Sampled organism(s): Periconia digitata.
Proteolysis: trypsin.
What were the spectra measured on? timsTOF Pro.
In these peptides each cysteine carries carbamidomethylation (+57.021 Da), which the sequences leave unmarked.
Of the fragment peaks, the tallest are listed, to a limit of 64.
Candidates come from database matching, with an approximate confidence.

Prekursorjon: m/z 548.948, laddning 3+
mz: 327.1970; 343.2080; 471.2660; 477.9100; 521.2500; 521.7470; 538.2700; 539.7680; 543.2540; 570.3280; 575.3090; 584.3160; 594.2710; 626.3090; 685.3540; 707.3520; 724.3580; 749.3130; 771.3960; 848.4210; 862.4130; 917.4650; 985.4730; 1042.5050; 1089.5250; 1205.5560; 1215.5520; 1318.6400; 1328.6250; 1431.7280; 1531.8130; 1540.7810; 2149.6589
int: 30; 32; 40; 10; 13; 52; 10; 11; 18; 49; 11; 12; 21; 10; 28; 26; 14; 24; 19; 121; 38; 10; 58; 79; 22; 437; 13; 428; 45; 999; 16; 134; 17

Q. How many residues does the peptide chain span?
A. It has 14 residues.

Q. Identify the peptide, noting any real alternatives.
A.
* NVLIYGHYDVQPAR, probability 0.99

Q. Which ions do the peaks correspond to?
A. y3+ (343.2080); y4+ (471.2660); y5+ (570.3280); y6+ (685.3540); y7+ (848.4210); y8+ (985.4730); y9+ (1042.5050); y9++ (521.7470); y10+ (1205.5560); y11+ (1318.6400); y12+ (1431.7280); y12+++ (477.9100); b3+ (327.1970); b9++ (538.2700); y10-H2O++ (594.2710); y12-H2O++ (707.3520)